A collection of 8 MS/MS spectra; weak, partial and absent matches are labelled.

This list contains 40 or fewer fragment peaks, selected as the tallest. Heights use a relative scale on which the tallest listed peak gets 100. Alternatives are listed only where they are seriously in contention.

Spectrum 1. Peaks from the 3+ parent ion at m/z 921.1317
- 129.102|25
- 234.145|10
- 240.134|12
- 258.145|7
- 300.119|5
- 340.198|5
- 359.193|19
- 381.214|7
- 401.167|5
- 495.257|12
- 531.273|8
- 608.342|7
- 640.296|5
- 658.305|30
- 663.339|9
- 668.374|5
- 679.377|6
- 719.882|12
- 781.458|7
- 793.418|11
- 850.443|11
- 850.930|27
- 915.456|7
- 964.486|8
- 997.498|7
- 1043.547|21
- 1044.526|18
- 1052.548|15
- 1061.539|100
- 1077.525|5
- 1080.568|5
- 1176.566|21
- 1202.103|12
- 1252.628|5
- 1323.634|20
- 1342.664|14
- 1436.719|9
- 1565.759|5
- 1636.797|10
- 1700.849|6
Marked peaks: none made
Peptide: no confident match

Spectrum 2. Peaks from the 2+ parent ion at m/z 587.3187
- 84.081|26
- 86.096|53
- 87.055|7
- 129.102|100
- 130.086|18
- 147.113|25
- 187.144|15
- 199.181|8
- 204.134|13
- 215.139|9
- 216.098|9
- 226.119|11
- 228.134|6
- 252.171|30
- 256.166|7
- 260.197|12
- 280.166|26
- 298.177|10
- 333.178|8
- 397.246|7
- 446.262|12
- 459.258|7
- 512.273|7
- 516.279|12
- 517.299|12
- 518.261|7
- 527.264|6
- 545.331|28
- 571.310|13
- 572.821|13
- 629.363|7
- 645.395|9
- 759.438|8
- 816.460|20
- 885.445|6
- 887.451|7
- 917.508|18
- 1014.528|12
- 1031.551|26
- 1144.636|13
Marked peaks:
- 147.113: y1 +K
- 204.134: y2 +G
- 333.178: y3 +E
- 446.262: y4 +I
- 517.299: y5 +A
- 129.102: y1-H2O
- 130.086: y1-NH3
- 84.081: immonium K-NH3
- 86.096: immonium L/I
Peptide: KILGY[Phospho]AIEGK picked at isotope +2
Confidence: 0.99
Alternatives: nothing close
Modifications: phosphorylation on Y5; Residues whose order the peaks leave open: K1-Y5

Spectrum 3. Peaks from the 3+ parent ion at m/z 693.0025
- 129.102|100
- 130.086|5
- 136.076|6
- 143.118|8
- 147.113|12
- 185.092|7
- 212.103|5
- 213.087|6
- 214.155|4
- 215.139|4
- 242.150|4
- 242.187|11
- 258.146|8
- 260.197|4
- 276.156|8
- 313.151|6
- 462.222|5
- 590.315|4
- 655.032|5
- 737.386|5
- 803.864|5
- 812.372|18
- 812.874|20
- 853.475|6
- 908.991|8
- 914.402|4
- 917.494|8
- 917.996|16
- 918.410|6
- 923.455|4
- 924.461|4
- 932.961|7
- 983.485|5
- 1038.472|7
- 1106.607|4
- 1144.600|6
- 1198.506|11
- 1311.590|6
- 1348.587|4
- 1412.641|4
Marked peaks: none made
Peptide: unidentified

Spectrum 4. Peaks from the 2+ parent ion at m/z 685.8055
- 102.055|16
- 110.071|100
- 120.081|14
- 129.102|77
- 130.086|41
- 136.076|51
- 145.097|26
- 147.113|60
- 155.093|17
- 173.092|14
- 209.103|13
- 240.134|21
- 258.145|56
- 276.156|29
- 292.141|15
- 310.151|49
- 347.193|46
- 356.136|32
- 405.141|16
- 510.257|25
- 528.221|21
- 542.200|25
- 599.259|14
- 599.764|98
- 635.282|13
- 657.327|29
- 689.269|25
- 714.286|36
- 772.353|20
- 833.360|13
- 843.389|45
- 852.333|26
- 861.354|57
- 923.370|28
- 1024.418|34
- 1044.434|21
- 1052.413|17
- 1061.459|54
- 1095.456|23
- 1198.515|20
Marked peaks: none made
Peptide: unidentified

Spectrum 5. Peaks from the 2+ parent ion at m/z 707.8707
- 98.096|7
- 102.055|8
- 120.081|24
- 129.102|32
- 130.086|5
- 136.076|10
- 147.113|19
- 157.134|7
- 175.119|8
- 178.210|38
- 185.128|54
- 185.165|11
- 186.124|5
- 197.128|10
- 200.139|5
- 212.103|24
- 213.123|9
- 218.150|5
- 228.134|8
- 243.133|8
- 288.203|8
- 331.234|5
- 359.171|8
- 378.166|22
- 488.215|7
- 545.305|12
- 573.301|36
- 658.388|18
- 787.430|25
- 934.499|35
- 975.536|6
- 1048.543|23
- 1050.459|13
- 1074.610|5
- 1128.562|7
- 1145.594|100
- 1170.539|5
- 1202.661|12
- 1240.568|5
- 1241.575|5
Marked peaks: none made
Peptide: no confident match

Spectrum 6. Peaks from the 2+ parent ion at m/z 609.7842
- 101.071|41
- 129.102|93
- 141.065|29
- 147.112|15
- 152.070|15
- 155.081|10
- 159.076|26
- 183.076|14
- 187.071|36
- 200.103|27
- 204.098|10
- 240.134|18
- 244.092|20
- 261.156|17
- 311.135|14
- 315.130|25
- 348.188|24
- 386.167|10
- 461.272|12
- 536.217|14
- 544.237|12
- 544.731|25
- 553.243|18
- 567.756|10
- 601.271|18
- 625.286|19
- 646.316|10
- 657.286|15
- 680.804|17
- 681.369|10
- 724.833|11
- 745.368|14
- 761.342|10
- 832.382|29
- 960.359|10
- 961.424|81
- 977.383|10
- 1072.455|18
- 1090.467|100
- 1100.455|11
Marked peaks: none made
Peptide: unidentified

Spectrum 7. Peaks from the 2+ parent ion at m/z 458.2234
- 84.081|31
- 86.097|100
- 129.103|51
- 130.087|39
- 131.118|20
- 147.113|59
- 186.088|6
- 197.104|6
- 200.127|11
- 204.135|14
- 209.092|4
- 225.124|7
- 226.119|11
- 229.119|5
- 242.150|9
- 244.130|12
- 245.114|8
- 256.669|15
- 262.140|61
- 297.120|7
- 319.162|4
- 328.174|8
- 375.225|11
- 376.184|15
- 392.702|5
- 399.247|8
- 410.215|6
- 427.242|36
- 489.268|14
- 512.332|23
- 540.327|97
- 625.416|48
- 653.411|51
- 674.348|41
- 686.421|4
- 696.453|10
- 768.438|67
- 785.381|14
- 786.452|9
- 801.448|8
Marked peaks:
- 147.113: y1 +K
- 262.140: y2 +N[Deamidated]
- 375.225: y3 +L
- 489.268: y4 +N
- 129.103: y1-H2O
- 130.087: y1-NH3
- 244.130: y2-H2O
- 245.114: y2-NH3
- 226.119: b2-NH3
- 84.081: immonium K-NH3
- 86.097: immonium L/I
Peptide: KNT[Phospho]NLN[Deamidated]K picked at isotope +3
Confidence: 0.95
Alternatives: nothing close
Modifications: phosphorylation on T3 and deamidation on N6; Residues whose order the peaks leave open: K1-T3

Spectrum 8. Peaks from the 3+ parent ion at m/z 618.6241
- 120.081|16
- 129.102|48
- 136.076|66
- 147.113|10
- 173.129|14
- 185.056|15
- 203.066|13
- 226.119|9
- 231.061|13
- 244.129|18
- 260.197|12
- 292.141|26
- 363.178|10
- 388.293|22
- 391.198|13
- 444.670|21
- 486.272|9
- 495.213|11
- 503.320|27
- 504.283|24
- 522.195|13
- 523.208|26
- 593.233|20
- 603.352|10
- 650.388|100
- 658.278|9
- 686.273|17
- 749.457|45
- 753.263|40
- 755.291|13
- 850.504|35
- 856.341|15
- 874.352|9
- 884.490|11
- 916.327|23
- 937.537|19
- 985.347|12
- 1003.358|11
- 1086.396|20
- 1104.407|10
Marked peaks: none made
Peptide: not identified

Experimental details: Source organism: Borreliella burgdorferi.